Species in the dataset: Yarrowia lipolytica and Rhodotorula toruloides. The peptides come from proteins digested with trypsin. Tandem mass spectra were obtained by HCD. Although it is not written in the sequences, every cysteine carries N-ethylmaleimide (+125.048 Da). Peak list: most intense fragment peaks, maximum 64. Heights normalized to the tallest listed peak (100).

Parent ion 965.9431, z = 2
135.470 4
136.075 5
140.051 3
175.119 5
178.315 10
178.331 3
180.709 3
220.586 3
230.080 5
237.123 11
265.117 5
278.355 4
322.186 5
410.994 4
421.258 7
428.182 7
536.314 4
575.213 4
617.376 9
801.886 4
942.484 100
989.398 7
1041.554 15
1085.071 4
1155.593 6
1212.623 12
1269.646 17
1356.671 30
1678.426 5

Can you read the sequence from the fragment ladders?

A neutral mass of 1929.872 Da follows from the precursor at m/z 965.9431 with charge 2+.

y series, C-terminal residue first, counted from water plus a proton (19.018):
y1 175.119: +156.101 = R
y2 322.186: +147.067 = F
y3 421.258: +99.072 = V
y5 617.376: +196.118 = a gap, perhaps P + V
y7 942.484: +325.108 = a gap, perhaps C(+125.05) + P
y8 1041.554: +99.070 = V
y9 1155.593: +114.039 = N
y10 1212.623: +57.030 = G
y11 1269.646: +57.023 = G
y12 1356.671: +87.025 = S
From the last y ion to the whole peptide (MH+): 574.21 = unidentified residues

b-ion ladder, read starting at the N-terminus, from a single proton (1.007):
b2 265.117: +264.110 = a gap, perhaps T + Y
b3 428.182: +163.065 = Y
b4 575.213: +147.031 = M(+15.99)
b 989.398: +414.185 = unidentified residues

That gives <gap 264.110>YM[Oxidation]SGGNV<gap 325.108><gap 196.118>VFR; these steps do not settle the rest.

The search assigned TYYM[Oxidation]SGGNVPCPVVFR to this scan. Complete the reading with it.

TY weighs 264.111, for the gap of 264.110.
PC[Nethylmaleimide] weighs 325.110, for the gap of 325.108.
PV weighs 196.121, for the gap of 196.118.
Its calculated mass is 1929.875 Da, and the precursor gives 1929.872.

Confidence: very strong, 99%
Fragment ions: y1 = 175.119, y2 = 322.186, y3 = 421.258, y5 = 617.376, y7 = 942.484, y8 = 1041.554, y9 = 1155.593, y10 = 1212.623, y11 = 1269.646, y12 = 1356.671, b2 = 265.117, b3 = 428.182, b4 = 575.213, b9 = 989.398, a2 = 237.123, imm(Y) = 136.075